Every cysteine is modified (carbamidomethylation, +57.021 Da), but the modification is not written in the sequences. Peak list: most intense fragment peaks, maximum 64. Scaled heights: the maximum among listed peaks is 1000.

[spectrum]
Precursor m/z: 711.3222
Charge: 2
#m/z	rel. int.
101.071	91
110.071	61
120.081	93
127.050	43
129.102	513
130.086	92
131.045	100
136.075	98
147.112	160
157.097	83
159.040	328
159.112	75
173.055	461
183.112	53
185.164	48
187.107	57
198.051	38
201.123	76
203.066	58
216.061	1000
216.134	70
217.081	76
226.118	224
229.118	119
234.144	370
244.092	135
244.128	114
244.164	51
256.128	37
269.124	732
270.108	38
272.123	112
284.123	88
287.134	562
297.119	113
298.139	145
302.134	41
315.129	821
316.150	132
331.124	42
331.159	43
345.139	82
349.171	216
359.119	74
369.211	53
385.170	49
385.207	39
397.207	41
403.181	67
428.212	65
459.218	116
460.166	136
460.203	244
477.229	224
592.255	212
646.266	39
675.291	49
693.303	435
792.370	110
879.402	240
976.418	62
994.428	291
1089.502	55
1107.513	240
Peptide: [+43.0058]-DGVLDSVTDQDSK
Chance of being right: 90%
Competing matches: n/a
Modifications: carbamylation on the N-terminus
Theoretical neutral mass: 1420.6318 Da
Precursor error: -1.4 ppm
Explained intensity: 79%
Neutral mass: 1420.630 Da
Fragment annotation:
b2: 216.061
b3: 315.129
a3: 287.134
y1-H2O: 129.102
y6: 693.303
y2: 234.144
b1: 159.040
y9: 994.428
y4-NH3: 460.203
y10: 1107.513
y8: 879.402
y4: 477.229
y3: 349.171
y5: 592.255
y1: 147.112
int LDS-H2O: 298.139
int TDQD: 460.166
int DQ: 244.092
int LDS: 316.150
int LD: 229.118
y4-H2O: 459.218
b3-H2O: 297.119
y7: 792.370
a1: 131.045
y1-NH3: 130.086
imm(Q): 101.071
int DSV-H2O: 284.123
int GV: 157.097
int TDQ: 345.139
int TD: 217.081
int VT: 201.123
int SV-CO: 159.112
int DQD: 359.119
y2-H2O: 216.134
int DSVT: 403.181
b4: 428.212
y9-H2O: 976.418
int DS: 203.066
int SV: 187.107
y10-H2O: 1089.502
int VT-H2O: 183.112
y6-H2O: 675.291
y3-H2O: 331.159
int QDS: 331.124
int DSV: 302.134
int GVLD: 385.207
b2-H2O: 198.051

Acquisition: Sample species: Rattus norvegicus. Sample conditions: method: nanoLC-MS/MS, data-dependent acquisition, label-free. Protein cleavage by trypsin.